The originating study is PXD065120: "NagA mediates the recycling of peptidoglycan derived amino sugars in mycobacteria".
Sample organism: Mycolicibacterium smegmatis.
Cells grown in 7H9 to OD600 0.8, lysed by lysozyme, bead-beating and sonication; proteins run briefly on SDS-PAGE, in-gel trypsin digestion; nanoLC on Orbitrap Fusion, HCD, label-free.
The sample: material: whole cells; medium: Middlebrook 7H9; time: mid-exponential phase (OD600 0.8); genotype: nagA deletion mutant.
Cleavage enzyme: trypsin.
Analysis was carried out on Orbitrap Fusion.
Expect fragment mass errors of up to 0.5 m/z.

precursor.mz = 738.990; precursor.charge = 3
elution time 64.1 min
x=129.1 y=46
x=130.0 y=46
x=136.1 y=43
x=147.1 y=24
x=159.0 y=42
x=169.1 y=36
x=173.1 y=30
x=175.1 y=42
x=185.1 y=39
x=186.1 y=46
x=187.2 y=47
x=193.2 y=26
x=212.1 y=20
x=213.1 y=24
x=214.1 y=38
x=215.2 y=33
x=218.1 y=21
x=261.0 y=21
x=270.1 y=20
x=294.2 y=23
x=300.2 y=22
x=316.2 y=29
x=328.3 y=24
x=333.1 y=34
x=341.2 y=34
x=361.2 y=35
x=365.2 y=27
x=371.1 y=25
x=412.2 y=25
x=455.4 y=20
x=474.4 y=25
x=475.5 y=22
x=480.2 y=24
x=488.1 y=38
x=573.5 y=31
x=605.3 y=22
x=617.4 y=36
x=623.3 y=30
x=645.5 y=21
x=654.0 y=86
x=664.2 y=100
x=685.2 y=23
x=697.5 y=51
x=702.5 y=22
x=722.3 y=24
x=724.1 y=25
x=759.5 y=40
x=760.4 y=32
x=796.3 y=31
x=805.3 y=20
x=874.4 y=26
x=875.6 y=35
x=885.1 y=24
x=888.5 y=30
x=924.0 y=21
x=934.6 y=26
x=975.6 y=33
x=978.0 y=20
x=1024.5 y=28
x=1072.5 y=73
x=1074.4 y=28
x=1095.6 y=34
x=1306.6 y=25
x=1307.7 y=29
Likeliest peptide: ANFM[Oxidation]WTAAPNAEYDHDFAK (prob. 99%)
Chemical formula: C100H135N25O31S; Monoisotopic mass: 2213.9477 Da; Cleavages seen: 11 of 18; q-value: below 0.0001; Protein: Galactofuranosyltransferase GlfT2 (glfT2, A0R628); Residues: 316-334; Observed mass: 2213.948 Da
Peak annotations: 654.0: y11 2+ | 1072.5: y18 2+ | 186.1: b2 | 129.1: y1-H2O | 136.1: immonium Y | 159.0: immonium W | 617.4: y5 | 1095.6: y9 | 333.1: b3 | 316.2: b3-NH3 | 1024.5: y8 | 365.2: y3 | 1306.6: y11 | 147.1: y1 | 480.2: y4 or b4 | 605.3: y10 2+ | 218.1: y2 | 455.4: b8 2+